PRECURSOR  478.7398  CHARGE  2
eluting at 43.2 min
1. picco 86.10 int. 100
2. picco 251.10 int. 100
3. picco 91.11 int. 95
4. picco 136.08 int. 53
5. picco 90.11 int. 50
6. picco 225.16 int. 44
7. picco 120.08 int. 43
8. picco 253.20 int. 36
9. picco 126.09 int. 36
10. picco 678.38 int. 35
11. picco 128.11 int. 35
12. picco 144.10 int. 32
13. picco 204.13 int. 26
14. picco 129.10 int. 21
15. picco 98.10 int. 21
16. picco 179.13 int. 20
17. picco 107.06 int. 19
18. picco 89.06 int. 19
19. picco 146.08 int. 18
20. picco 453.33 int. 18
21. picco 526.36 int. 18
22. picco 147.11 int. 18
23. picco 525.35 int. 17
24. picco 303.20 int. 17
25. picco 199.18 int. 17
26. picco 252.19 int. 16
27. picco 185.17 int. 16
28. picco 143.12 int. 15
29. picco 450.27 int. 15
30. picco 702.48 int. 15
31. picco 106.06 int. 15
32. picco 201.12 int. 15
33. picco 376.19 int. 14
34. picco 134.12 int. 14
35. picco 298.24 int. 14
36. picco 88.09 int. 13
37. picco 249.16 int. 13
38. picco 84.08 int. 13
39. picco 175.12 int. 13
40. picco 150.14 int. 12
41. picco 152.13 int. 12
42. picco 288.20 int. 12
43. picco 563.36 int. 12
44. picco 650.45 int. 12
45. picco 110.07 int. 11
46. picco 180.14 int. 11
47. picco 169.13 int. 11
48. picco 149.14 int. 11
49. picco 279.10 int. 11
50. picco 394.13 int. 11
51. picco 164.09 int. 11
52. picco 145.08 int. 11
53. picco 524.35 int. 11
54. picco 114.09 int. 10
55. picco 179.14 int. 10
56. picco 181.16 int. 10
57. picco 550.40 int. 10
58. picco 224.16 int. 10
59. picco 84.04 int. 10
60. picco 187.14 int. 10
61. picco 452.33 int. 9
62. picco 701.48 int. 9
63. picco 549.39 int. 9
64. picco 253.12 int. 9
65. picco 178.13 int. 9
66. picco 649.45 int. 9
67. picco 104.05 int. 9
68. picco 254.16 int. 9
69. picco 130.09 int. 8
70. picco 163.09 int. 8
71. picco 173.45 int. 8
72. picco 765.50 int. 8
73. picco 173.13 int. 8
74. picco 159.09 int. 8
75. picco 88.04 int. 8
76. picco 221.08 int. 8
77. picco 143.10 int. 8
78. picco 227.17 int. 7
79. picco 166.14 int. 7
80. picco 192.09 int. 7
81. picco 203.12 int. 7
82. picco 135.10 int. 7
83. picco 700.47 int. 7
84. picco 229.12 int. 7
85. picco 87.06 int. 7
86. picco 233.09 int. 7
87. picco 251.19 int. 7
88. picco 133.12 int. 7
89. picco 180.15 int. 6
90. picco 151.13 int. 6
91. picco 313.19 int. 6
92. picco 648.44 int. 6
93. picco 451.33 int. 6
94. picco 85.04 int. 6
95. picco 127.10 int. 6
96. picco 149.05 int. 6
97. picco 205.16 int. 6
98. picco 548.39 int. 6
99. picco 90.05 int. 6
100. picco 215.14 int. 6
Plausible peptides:
1. DYDIFVGK (0.99)
Molecular formula: C45H65N9O14; Precursor error: -0.1 ppm; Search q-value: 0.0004; Measured neutral mass: 955.465 Da; Residues whose order the peaks leave open: D1-Y2
Labelled peaks:
147.11	y1
204.13	y2
303.20	y3
450.27	y4
563.36	y5
678.38	y6
279.10	b2
394.13	b3
129.10	y1-H2O
130.09	y1-NH3
88.04	a1
251.10	a2
376.19	DIF internal
84.08	imm(K-NH3)
86.10	imm(L/I)
120.08	imm(F)
136.08	imm(Y)

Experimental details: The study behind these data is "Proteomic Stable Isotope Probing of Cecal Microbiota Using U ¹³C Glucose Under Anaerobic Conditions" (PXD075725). Sample details: organism: mouse cecal microbiota; treatment: 100% U-13C glucose labelling; medium: deoxygenated M9 medium with 0.3 g/L sodium thioglycolate; setting: anaerobic incubation. The protease here was trypsin. Tandem mass spectra were obtained on Orbitrap Fusion Lumos by means of HCD fragmentation.